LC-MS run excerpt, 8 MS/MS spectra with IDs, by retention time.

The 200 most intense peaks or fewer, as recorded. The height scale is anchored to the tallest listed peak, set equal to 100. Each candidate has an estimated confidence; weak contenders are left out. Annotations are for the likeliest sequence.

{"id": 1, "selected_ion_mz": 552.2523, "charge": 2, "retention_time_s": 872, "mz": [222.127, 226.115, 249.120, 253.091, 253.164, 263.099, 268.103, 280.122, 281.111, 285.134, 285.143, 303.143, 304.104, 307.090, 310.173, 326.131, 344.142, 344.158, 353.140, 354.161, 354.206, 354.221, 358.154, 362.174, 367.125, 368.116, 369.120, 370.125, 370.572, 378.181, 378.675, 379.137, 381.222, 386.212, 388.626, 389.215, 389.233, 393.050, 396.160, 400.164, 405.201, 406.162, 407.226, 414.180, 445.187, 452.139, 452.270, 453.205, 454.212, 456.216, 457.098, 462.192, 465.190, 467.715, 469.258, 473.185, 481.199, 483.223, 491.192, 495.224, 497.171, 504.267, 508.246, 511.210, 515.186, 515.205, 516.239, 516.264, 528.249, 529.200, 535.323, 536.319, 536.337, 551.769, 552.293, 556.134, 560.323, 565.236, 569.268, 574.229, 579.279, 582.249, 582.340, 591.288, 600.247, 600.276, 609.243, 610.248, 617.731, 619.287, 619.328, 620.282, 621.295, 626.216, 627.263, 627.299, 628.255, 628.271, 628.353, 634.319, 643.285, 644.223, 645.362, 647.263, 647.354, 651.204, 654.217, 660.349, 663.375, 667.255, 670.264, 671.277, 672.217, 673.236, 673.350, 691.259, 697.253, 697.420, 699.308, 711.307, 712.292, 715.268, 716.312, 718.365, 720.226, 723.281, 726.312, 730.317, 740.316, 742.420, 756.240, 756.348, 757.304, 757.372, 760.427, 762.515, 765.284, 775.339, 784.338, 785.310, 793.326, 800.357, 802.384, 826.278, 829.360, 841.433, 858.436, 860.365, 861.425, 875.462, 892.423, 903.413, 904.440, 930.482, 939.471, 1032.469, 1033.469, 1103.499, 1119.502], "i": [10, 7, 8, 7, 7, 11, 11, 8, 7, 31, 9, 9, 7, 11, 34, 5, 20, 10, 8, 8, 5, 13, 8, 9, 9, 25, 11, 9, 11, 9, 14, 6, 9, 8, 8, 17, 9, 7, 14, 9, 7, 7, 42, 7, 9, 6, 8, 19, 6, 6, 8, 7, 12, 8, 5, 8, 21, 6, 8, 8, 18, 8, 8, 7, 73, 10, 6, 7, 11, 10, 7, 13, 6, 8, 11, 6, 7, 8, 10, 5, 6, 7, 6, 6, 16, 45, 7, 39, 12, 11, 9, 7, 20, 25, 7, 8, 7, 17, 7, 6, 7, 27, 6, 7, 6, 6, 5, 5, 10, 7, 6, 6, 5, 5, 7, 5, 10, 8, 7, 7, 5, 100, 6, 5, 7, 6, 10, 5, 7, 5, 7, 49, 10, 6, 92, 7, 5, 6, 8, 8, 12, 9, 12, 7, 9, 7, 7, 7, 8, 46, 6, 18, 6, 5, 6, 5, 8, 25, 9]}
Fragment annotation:
  378.675 y(6) 2+
  389.233 y(3)
  504.267 y(4)
  600.247 b(5)
  619.287 y(5)
  697.253 b(6)-H2O
  715.268 b(6)
  756.348 y(6)
  903.413 y(7)
  1032.469 y(8)
  1103.499 precursor
Possible identities:
1. AEFHDDIEK, 0.99
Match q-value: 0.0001

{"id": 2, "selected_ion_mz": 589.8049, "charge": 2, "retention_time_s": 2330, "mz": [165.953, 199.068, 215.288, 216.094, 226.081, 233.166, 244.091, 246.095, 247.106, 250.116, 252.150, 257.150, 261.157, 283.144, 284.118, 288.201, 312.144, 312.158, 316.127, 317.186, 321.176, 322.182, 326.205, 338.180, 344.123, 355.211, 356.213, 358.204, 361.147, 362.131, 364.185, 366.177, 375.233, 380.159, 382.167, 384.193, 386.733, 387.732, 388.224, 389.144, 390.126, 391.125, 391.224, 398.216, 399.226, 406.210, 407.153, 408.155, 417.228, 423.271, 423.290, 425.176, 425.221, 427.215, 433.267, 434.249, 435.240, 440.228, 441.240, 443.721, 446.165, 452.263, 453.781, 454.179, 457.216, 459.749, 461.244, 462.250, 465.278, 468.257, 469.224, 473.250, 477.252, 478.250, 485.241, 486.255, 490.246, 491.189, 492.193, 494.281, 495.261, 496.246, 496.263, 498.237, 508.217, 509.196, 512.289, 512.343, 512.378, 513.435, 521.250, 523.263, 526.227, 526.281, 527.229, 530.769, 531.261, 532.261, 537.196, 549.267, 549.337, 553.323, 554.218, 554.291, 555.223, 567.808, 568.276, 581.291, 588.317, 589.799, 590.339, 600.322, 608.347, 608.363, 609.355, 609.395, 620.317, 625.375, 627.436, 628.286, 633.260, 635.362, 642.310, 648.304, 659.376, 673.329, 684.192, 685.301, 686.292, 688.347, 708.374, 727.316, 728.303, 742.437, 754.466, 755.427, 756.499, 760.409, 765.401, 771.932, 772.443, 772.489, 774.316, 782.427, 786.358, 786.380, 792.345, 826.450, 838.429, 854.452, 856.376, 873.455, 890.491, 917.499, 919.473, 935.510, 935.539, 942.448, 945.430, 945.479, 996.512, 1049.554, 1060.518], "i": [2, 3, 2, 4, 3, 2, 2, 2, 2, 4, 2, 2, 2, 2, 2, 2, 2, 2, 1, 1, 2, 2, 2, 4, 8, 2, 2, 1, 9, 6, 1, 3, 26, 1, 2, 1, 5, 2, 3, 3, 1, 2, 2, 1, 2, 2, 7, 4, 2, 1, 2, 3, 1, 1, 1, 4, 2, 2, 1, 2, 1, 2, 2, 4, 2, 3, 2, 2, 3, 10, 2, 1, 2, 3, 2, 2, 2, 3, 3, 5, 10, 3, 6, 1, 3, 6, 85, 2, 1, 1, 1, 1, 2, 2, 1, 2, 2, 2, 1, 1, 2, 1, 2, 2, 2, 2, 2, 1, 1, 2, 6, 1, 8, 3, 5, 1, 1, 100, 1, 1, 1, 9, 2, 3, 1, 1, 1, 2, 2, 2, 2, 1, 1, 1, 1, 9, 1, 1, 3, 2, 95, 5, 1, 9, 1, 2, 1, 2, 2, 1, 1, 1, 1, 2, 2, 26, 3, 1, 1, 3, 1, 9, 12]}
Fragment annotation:
  216.094 a(2)
  226.081 b(2)-H2O
  233.166 int. FI-CO
  244.091 b(2)
  261.157 int. FI
  288.201 y(2)
  338.180 int. IHS
  358.204 y(3)-NH3
  375.233 y(3)
  389.144 b(3)-H2O
  390.126 b(3)-NH3
  398.216 int. FIH
  407.153 b(3)
  408.155 b(3) isotope
  459.749 y(7)-NH3 2+
  468.257 y(7) 2+
  494.281 y(4)-H2O
  495.261 y(4)-NH3
  496.263 y(4)-NH3 isotope
  512.289 y(4)
  526.227 a(4)
  527.229 a(4) isotope
  537.196 b(4)-NH3
  554.218 b(4)
  581.291 precursor-NH3 2+
  589.799 precursor 2+
  608.347 y(5)-NH3
  609.355 y(5)-NH3 isotope
  625.375 y(5)
  755.427 y(6)-NH3
  772.443 y(6)
  786.358 b(6)-H2O
  917.499 y(7)-H2O
  935.510 y(7)
  1049.554 y(8)
Possible identities:
1. ENYFIHSLR, 0.90
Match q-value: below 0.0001

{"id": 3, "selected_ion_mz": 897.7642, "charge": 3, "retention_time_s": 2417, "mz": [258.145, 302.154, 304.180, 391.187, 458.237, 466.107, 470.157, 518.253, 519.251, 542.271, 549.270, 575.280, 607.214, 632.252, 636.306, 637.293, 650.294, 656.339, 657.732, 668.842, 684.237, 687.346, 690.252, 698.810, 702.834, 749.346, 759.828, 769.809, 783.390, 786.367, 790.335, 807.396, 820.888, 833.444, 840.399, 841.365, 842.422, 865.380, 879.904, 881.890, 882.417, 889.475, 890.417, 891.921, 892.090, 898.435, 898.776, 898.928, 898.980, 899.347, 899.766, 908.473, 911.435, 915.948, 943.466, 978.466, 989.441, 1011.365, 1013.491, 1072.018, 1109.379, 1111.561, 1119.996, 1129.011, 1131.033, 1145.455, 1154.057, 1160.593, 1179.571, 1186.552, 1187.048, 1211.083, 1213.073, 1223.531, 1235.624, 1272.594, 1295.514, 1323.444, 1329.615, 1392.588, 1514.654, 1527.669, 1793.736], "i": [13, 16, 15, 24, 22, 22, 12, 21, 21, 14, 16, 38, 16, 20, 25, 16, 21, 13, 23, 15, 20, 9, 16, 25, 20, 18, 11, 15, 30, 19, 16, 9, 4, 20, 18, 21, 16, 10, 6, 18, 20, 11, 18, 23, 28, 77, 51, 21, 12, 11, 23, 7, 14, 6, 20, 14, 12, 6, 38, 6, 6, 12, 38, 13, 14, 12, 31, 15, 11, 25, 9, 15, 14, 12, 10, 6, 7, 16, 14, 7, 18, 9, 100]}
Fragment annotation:
  304.180 b(3)-H2O
  518.253 b(9) 2+
  549.270 y(4)
  636.306 y(11) 2+
  783.390 y(6)
  840.399 y(7)
  882.417 b(16)-NH3 2+
  892.090 precursor-NH3 3+
  911.435 y(8)
  1072.018 b(20) 2+
  1111.561 y(10)
  1119.996 y(20)-H2O 2+
  1129.011 y(20) 2+
  1235.624 b(11)
Possible identities:
1. AIHIHQYGDLSQGC[Carbamidomethyl]VTAGPHYNPR, 0.90
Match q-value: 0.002

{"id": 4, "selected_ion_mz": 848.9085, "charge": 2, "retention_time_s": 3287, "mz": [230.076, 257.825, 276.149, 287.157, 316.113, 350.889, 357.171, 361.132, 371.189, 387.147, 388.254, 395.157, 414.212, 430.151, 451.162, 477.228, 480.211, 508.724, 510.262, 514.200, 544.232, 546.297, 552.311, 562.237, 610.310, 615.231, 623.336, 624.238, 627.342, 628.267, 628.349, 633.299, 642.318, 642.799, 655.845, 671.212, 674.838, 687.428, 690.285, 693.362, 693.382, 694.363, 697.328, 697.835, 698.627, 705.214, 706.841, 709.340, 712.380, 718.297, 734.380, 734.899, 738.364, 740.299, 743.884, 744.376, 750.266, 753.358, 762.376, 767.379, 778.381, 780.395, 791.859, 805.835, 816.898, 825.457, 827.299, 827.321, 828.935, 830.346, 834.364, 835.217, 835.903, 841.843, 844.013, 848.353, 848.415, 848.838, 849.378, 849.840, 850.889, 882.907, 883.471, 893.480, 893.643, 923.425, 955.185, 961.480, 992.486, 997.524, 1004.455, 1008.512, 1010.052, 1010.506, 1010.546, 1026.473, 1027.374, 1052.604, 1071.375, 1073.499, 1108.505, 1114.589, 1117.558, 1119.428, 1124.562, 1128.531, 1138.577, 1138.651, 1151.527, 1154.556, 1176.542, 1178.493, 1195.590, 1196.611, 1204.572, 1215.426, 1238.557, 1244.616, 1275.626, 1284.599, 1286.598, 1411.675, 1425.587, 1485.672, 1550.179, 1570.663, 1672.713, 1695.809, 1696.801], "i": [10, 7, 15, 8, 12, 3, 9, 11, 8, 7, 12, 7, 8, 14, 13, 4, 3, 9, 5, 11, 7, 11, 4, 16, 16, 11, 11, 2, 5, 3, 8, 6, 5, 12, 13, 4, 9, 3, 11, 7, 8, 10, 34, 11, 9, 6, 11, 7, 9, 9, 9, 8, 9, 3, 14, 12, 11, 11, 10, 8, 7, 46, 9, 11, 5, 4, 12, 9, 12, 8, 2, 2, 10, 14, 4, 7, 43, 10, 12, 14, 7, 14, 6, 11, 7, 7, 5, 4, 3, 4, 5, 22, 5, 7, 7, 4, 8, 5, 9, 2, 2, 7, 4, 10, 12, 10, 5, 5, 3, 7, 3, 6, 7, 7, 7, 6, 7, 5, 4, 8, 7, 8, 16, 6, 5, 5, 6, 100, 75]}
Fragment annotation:
  414.212 b(3)
  544.232 b(4)-NH3
  546.297 y(5)
  633.299 y(11)-H2O 2+
  642.318 y(11) 2+
  693.362 y(6)
  697.328 y(12)-H2O 2+
  697.835 y(12)-H2O 2+ isotope
  762.376 y(7)-H2O
  780.395 y(7)
  893.480 y(8)
  1004.455 b(8)
  1008.512 y(9)
  1151.527 b(9)
  1411.675 y(12)
  1696.801 precursor
Possible identities:
1. VWQM[Oxidation]QDLSFQTAAR, 0.99
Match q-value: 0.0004

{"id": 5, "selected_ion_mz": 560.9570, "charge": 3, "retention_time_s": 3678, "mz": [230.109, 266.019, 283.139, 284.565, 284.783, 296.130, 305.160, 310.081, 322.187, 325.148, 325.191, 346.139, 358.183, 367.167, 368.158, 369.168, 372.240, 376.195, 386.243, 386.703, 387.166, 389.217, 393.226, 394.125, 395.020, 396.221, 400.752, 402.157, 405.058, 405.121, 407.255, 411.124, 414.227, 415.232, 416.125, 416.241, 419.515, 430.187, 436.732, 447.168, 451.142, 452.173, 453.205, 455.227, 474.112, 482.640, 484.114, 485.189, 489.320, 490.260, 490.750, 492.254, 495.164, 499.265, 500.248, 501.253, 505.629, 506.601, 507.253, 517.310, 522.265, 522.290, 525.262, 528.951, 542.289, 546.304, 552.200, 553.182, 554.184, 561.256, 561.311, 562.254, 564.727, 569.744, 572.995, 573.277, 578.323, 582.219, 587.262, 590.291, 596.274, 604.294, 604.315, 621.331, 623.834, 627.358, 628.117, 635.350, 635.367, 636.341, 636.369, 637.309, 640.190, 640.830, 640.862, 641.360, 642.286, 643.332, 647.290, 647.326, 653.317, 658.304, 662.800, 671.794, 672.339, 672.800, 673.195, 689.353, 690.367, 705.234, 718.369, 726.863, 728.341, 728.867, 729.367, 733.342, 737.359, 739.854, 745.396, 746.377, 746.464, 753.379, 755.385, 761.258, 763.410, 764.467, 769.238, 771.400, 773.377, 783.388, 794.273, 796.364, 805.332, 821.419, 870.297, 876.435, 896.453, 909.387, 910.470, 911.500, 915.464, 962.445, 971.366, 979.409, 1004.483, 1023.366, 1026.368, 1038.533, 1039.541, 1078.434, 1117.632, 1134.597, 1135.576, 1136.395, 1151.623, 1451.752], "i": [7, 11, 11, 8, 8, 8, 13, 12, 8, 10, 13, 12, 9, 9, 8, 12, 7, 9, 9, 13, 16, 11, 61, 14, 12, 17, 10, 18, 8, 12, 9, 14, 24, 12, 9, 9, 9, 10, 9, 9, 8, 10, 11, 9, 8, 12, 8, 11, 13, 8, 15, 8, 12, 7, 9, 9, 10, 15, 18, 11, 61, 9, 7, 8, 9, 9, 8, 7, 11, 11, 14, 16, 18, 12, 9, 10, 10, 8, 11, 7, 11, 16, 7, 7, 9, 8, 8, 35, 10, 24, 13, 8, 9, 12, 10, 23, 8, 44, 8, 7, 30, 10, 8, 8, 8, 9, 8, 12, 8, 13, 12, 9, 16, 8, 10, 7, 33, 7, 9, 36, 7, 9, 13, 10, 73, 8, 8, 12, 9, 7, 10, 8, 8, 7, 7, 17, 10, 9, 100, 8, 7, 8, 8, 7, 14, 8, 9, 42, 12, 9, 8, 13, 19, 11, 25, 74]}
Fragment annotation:
  230.109 b(2)
  305.160 y(2)-NH3
  322.187 y(2)
  376.195 y(3)-NH3
  389.217 int. LQF
  393.226 y(3)
  402.157 b(4)
  517.310 int. KLQF
  522.265 y(4)
  635.350 y(5)
  643.332 b(6)
  689.353 y(11)-NH3 2+
  745.396 y(6)-H2O
  746.377 y(6)-NH3
  753.379 b(7)-H2O
  763.410 y(6)
  771.400 b(7)
  910.470 y(7)
  1038.533 y(8)
  1039.541 y(8) isotope
  1134.597 y(9)-NH3
  1151.623 y(9)
  1451.752 y(12)
Possible identities:
1. TQGDKLQFQLEAFR, 0.99
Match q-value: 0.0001
From protein: Zona pellucida sperm-binding protein 3 (LOC109059198, A0A9Q9W3M4)

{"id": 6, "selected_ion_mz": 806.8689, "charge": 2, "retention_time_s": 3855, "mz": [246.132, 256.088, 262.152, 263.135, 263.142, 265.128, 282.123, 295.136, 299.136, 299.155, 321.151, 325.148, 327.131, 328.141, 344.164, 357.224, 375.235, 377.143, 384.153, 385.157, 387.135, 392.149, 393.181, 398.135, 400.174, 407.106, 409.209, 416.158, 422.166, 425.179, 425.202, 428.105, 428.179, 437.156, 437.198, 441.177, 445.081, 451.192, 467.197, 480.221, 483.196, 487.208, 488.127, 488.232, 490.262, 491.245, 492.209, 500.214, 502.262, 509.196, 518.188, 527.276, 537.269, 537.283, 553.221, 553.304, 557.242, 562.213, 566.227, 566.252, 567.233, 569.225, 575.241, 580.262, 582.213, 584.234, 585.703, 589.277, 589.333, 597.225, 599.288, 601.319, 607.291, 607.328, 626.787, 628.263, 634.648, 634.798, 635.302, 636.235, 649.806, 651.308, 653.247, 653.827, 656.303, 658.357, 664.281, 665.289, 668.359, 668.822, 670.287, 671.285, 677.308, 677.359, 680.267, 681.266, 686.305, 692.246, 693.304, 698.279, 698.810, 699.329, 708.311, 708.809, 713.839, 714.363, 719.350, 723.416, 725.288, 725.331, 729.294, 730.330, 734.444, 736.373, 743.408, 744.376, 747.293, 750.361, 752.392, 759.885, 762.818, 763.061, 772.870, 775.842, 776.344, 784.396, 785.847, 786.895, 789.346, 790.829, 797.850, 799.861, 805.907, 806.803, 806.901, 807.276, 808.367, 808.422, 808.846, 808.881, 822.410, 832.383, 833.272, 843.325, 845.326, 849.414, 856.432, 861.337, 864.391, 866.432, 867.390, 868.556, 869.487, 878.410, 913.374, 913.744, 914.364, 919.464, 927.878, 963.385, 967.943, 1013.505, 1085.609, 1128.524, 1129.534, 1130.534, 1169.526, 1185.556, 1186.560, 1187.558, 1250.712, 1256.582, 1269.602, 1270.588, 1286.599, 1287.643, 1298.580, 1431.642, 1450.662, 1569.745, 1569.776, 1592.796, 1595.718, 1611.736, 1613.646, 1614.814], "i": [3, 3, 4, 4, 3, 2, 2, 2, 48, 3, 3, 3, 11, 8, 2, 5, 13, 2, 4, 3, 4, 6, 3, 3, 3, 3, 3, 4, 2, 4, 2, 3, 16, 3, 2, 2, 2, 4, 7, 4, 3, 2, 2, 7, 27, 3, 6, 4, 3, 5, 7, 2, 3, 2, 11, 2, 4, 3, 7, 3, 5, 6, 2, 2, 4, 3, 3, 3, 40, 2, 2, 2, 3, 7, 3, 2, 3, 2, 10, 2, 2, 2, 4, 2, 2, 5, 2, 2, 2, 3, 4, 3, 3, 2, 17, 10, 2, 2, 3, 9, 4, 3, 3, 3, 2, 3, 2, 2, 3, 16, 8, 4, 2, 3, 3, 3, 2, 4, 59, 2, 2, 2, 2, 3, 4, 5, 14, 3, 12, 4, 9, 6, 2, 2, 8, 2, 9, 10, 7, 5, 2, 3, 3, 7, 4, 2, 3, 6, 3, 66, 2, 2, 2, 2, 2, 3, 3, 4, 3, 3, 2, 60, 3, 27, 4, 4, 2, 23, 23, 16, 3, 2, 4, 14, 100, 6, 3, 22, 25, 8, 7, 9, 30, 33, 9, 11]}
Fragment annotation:
  262.152 y(2)
  299.136 a(2)
  327.131 b(2)
  357.224 y(3)-H2O
  375.235 y(3)
  377.143 int. DFN
  425.179 int. FNY
  425.202 y(7)-NH3 2+
  428.179 b(3)
  467.197 b(4)-H2O
  490.262 y(4)
  492.209 int. NYVD
  582.213 b(5)-H2O
  589.333 y(5)
  634.798 y(11)-H2O 2+
  635.302 y(11)-NH3 2+
  725.331 y(12) 2+
  729.294 b(6)-H2O
  747.293 b(6)
  752.392 y(6)
  797.850 precursor-H2O 2+
  843.325 b(7)-H2O
  849.414 y(7)-NH3
  861.337 b(7)
  866.432 y(7)
  1013.505 y(8)
  1128.524 y(9)
  1129.534 y(9) isotope
  1130.534 y(9) 2nd isotope
  1185.556 y(10)
  1186.560 y(10) isotope
  1187.558 y(10) 2nd isotope
  1286.599 y(11)
  1431.642 y(12)-H2O
Possible identities:
1. YYTGDFNYVDISR, 0.99
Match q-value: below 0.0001

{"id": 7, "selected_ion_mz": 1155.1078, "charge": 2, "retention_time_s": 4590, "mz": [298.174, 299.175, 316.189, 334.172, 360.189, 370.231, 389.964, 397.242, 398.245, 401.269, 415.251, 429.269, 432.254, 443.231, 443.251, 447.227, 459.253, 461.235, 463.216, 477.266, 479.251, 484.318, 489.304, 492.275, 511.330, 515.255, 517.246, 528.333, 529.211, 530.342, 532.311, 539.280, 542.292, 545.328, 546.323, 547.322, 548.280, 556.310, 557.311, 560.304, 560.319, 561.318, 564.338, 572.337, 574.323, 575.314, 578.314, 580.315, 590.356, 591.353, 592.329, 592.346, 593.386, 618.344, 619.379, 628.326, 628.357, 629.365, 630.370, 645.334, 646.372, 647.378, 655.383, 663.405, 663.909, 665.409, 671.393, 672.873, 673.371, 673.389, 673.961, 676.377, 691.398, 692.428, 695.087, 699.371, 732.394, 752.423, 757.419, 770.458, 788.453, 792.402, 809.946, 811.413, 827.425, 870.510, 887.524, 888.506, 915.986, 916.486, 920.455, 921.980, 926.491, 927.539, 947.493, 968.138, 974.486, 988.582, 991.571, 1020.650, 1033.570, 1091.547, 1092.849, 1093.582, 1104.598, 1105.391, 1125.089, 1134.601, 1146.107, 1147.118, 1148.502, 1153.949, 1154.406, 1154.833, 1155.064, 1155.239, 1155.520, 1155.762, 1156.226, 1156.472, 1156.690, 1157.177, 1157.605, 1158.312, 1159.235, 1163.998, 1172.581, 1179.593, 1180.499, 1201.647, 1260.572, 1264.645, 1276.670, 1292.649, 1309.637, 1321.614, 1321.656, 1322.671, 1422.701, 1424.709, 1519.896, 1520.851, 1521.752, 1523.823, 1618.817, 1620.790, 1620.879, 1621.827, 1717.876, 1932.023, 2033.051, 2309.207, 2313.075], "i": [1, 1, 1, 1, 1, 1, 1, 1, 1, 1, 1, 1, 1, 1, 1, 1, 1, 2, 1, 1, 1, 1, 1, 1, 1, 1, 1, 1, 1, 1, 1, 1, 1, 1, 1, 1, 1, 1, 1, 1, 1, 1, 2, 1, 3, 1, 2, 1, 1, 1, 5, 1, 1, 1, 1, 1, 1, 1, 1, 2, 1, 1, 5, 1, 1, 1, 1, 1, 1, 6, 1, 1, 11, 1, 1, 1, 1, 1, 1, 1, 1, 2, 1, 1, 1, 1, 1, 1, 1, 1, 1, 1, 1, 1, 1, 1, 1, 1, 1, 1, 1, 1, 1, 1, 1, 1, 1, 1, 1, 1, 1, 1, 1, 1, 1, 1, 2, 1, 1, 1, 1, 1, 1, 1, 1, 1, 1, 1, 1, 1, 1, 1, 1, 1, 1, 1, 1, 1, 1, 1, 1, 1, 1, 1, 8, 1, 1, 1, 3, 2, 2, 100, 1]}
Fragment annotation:
  298.174 int. PVT
  360.189 b(3)-H2O
  397.242 int. VPVT
  415.251 int. TTLV
  429.269 int. LTTL
  447.227 y(3)
  461.235 b(4)-H2O
  479.251 b(4)
  548.280 y(4)
  564.338 a(5)
  574.323 b(5)-H2O
  592.329 b(5)
  645.334 y(5)
  663.405 a(6)
  673.389 b(6)-H2O
  691.398 b(6)
  788.453 b(7)
  792.402 y(6)
  887.524 b(8)
  915.986 y(17) 2+
  916.486 y(17) 2+ isotope
  920.455 y(7)
  988.582 b(9)
  1146.107 precursor-H2O 2+
  1201.647 b(12)-H2O
  1264.645 y(11)
  1276.670 b(13)
  1321.656 y(12)
  1422.701 y(13)
  1521.752 y(14)
  1618.817 y(15)
  1717.876 y(16)
  1932.023 y(18)
  2033.051 y(19)
  2309.207 precursor
Possible identities:
1. YLTTLVPVTGSSGLQFPTHYK, 0.90
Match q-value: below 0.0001

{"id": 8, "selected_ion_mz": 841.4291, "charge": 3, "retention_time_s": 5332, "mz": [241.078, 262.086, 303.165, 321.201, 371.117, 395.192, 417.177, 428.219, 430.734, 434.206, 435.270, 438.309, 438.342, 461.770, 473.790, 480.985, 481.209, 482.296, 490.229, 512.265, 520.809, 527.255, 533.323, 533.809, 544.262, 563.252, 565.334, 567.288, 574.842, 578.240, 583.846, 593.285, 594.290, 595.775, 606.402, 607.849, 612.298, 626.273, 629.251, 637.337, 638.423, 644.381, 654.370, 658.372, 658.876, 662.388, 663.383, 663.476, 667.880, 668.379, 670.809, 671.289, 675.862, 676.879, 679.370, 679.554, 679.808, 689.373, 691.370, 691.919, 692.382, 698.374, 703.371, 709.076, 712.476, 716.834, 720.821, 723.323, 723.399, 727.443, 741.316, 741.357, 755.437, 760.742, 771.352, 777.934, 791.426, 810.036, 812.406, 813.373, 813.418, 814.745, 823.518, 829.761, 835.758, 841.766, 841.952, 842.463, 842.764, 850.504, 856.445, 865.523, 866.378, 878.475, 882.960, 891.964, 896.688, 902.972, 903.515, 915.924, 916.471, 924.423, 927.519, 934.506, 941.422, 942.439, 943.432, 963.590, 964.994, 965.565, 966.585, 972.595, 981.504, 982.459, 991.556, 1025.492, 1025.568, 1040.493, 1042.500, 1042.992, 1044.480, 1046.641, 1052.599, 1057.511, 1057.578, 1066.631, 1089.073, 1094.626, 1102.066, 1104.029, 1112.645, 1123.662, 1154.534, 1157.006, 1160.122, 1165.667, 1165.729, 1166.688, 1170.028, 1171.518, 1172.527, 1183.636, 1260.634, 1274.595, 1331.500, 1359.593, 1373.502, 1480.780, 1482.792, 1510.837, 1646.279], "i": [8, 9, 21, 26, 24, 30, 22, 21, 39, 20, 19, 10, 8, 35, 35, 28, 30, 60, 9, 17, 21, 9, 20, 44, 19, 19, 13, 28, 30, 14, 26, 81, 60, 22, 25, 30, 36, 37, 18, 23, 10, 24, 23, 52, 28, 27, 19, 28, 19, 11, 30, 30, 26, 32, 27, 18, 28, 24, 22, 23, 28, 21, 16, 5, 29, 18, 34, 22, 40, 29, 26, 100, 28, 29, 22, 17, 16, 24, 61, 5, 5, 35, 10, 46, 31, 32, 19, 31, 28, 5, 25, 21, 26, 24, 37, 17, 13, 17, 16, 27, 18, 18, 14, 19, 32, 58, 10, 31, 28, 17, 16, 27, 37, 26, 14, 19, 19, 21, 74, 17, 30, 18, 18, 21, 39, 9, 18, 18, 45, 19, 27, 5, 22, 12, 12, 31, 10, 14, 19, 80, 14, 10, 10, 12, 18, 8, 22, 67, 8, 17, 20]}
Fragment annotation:
  303.165 y(3)-H2O
  417.177 int. TWE
  438.309 b(4)
  473.790 b(9)-NH3 2+
  482.296 b(9) 2+
  574.842 b(11)-NH3 2+
  667.880 b(12)-NH3 2+
  668.379 b(12)-NH3 2+ isotope
  720.821 y(12)-H2O 2+
  741.357 y(6)
  771.352 y(13)-H2O 2+
  791.426 b(14) 2+
  812.406 y(7)
  835.758 precursor-NH3 3+
  850.504 b(8)
  882.960 b(16)-NH3 2+
  924.423 y(8)-NH3
  941.422 y(8)
  963.590 b(9)
  964.994 b(17) 2+
  1042.500 y(9)
  1165.667 b(11)
  1171.518 y(10)
  1172.527 y(10) isotope
  1480.780 b(13)
Possible identities:
1. VPLKVPDTITTWETEAFC[Carbamidomethyl]LSSK, 0.90
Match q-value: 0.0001

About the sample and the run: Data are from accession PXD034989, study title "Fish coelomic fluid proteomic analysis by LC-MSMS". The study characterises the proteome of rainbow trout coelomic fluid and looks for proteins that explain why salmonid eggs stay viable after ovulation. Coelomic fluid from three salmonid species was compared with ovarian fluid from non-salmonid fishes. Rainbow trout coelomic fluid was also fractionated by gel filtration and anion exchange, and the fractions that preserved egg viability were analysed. The protease used was trypsin. Data were collected on timsTOF Pro.